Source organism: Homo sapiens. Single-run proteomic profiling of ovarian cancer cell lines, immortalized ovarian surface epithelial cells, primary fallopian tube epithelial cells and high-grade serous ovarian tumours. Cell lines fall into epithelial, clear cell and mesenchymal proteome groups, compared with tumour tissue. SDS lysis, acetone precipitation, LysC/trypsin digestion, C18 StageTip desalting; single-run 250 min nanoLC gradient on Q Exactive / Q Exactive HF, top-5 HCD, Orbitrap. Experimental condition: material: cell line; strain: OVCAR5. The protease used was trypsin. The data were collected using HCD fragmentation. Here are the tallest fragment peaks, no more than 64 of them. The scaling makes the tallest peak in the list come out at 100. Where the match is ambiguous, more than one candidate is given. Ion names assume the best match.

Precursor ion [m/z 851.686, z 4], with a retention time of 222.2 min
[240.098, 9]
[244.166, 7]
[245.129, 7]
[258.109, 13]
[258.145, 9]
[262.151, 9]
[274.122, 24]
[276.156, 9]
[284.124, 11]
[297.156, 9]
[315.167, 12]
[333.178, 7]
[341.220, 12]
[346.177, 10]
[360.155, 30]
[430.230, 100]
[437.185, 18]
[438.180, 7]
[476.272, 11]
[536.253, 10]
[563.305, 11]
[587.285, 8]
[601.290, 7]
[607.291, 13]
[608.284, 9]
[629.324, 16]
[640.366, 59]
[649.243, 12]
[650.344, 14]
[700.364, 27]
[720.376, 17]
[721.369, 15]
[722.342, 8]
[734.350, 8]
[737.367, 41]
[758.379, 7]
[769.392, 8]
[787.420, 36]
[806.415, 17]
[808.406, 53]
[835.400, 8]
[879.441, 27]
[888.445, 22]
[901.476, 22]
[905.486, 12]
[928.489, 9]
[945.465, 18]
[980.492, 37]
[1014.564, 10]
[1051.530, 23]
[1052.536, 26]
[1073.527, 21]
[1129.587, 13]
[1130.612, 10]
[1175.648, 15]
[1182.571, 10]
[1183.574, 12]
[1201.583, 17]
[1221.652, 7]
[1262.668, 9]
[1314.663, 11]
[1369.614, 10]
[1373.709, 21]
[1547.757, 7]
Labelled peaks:
m/z 245.129: int. PF
m/z 258.145: y2-H2O
m/z 276.156: y2
m/z 284.124: int. PGE
m/z 315.167: b5++
m/z 333.178: y3
m/z 341.220: int. LNL
m/z 360.155: int. PFD
m/z 430.230: y4
m/z 587.285: int. PFDLN
m/z 601.290: b11++
m/z 629.324: b5
m/z 640.366: y6
m/z 700.364: b6
m/z 734.350: int. PFDLNF
m/z 758.379: b14++
m/z 769.392: b7-H2O
m/z 806.415: b15-NH3++
m/z 879.441: y16-NH3++
m/z 888.445: b8
m/z 901.476: y8
m/z 928.489: b17++
m/z 945.465: b9
m/z 1014.564: y9
m/z 1073.527: b10
m/z 1129.587: y10
m/z 1183.574: b11-H2O
m/z 1201.583: b11
m/z 1314.663: b12
m/z 1373.709: y12
m/z 1547.757: y14
Sequence: RLETEASTGQQLNSLNLSSPFDLNFPLPGEK via the M+1 peak
P(correct): 85%
Formula: C149H236N40O51
Bond coverage: 17 of 30
Protein: Mini-chromosome maintenance complex-binding protein (MCMBP, Q9BTE3)
Location: 205-235
Precursor neutral mass: 3402.715 Da (M+1 peak)
Order not shown by the fragments: R1-E5, S7-T8, N13-S14, L15-L17, P20-F21, N24-F25, P26-L27, E30-K31